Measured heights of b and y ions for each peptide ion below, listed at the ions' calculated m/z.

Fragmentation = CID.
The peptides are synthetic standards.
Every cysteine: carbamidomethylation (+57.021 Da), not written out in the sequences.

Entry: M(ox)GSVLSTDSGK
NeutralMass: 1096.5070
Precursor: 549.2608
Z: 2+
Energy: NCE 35
#m/z	intensidade	atribuição
204.134	2.33	y2
205.064	30.22	b2
291.166	15.11	y3
292.096	18.60	b3
391.165	12.79	b4
406.193	8.14	y4
504.249	39.53	b5
507.241	33.72	y5
591.281	5.81	b6
594.273	95.36	y6
692.328	3.49	b7
707.357	100.00	y7
806.425	68.60	y8
807.355	27.91	b8
893.457	19.76	y9
894.387	9.30	b9
950.479	9.30	y10
951.409	5.81	b10

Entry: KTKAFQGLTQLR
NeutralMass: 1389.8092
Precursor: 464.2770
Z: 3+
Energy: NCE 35
#m/z	intensidade	atribuição
175.119	4.84	y1
230.150	4.84	b2
259.158	6.45	y4^2+
288.203	12.90	y2
315.700	4.84	y5^2+
344.211	11.29	y6^2+
352.708	4.84	b6^2+
358.245	3.23	b3
381.219	6.45	b7^2+
408.240	4.84	y7^2+
416.262	24.19	y3
429.282	19.36	b4
437.761	11.29	b8^2+
481.775	3.23	y8^2+
488.285	1.61	b9^2+
517.309	100.00	y4
552.314	4.84	b10^2+
576.350	6.45	b5
581.341	17.74	y10^2+
608.856	4.84	b11^2+
630.393	14.51	y5
631.864	72.56	y11^2+
687.415	61.28	y6
704.409	3.23	b6
815.473	3.23	y7
962.542	1.61	y8
1033.579	3.23	y9

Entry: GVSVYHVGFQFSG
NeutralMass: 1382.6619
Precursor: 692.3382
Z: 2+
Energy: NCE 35
#m/z	intensidade	atribuição
244.129	3.00	b3
310.140	15.00	y3
322.164	1.00	b6^2+
343.198	4.00	b4
400.208	3.00	b8^2+
438.198	11.00	y4
473.743	2.00	b9^2+
506.261	6.00	b5
521.243	4.00	y9^2+
537.772	9.00	b10^2+
570.777	9.00	y10^2+
585.267	13.00	y5
611.306	71.00	b11^2+
614.293	40.99	y11^2+
642.288	11.00	y6
643.320	18.01	b6
654.822	100.00	b12^2+
663.828	13.00	y12^2+
741.357	11.00	y7
742.388	22.00	b7
799.410	18.01	b8
878.416	21.00	y8
946.478	31.01	b9
1041.479	37.01	y9
1074.537	58.01	b10
1140.547	8.00	y10
1221.605	14.00	b11
1227.579	9.00	y11

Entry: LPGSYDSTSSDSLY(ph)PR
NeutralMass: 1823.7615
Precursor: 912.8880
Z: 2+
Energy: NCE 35
#m/z	intensidade	atribuição
268.166	2.00	b3
272.172	12.00	y2
355.198	10.00	b4
502.708	8.00	y8^2+
515.201	35.01	y3
518.261	7.00	b5
553.232	3.00	y9^2+
596.748	9.00	y10^2+
628.285	23.00	y4
633.288	52.00	b6
654.261	13.00	y11^2+
715.317	89.99	y5
720.320	9.00	b7
735.793	2.00	y12^2+
779.309	8.00	y13^2+
807.820	20.00	y14^2+
821.368	12.00	b8
830.344	26.00	y6
856.346	100.00	y15^2+
917.376	4.00	y7
995.432	6.00	b10
1004.408	38.99	y8
1105.456	29.00	y9
1110.459	40.99	b11
1192.488	54.00	y10
1197.491	3.00	b12
1307.515	27.00	y11
1310.575	11.00	b13
1470.578	14.00	y12
1553.604	15.00	b14
1557.610	4.00	y13
1614.632	11.00	y14
1650.657	5.00	b15
1711.685	2.00	y15

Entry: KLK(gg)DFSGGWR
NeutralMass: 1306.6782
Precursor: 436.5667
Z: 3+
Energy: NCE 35
#m/z	intensidade	atribuição
175.119	3.00	y1
209.614	2.00	y3^2+
238.124	6.00	y4^2+
242.186	9.00	b2
281.640	22.00	y5^2+
300.179	5.00	b4^2+
355.174	16.00	y6^2+
361.198	12.00	y2
373.713	37.01	b5^2+
412.688	3.00	y7^2+
417.229	100.00	b6^2+
418.220	33.01	y3
445.740	7.00	b7^2+
474.251	5.00	b8^2+
475.241	97.02	y4
484.324	7.00	b3
533.757	6.00	y8^2+
562.273	50.00	y5
567.291	2.00	b9^2+
590.299	10.00	y9^2+
599.351	14.00	b4
709.342	3.00	y6
746.420	13.00	b5
824.369	1.00	y7
833.452	2.00	b6

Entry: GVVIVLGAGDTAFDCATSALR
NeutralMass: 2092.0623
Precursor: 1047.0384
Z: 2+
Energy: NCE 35
#m/z	intensidade	atribuição
359.240	6.00	y3
369.250	6.00	b4
446.272	15.00	y4
468.318	15.00	b5
547.320	15.00	y5
581.402	16.00	b6
618.357	7.00	y6
638.424	9.00	b7
664.301	5.00	y12^2+
692.812	2.00	y13^2+
709.461	32.01	b8
766.482	12.00	b9
778.388	41.99	y7
813.383	9.00	y16^2+
862.917	7.00	y17^2+
881.509	10.00	b10
893.415	49.00	y8
919.459	5.00	y18^2+
968.993	1.00	y19^2+
982.557	26.00	b11
1018.528	5.00	y20^2+
1040.483	24.00	y9
1053.594	2.00	b12
1111.520	39.99	y10
1200.662	27.00	b13
1212.568	29.00	y11
1315.689	12.00	b14
1327.595	36.01	y12
1384.616	100.00	y13
1455.653	30.00	y14
1475.720	6.00	b15
1512.675	77.00	y15
1546.757	9.00	b16
1625.759	23.00	y16
1647.805	13.00	b17
1724.827	6.00	y17
1734.837	5.00	b18
1805.874	4.00	b19
1918.958	9.00	b20

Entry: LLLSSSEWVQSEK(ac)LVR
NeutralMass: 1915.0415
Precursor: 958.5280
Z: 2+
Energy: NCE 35
#m/z	intensidade	atribuição
274.187	2.00	y2
340.259	2.00	b3
387.271	14.00	y3
427.292	2.00	b4
514.324	2.00	b5
557.377	34.01	y4
601.356	4.00	b6
658.354	7.00	y10^2+
686.420	26.00	y5
701.870	5.00	y11^2+
730.398	17.00	b7
745.386	3.00	y12^2+
773.452	77.00	y6
788.902	8.00	y13^2+
845.444	32.01	y14^2+
871.472	5.00	b15^2+
901.510	100.00	y7
901.986	37.99	y15^2+
916.477	24.00	b8
1000.579	62.01	y8
1015.546	30.00	b9
1143.604	27.00	b10
1186.658	56.01	y9
1230.636	11.00	b11
1315.700	25.00	y10
1359.679	10.00	b12
1402.733	22.00	y11
1489.765	10.00	y12
1529.785	17.00	b13
1576.797	14.00	y13
1642.869	11.00	b14
1689.881	2.00	y14
1741.937	37.01	b15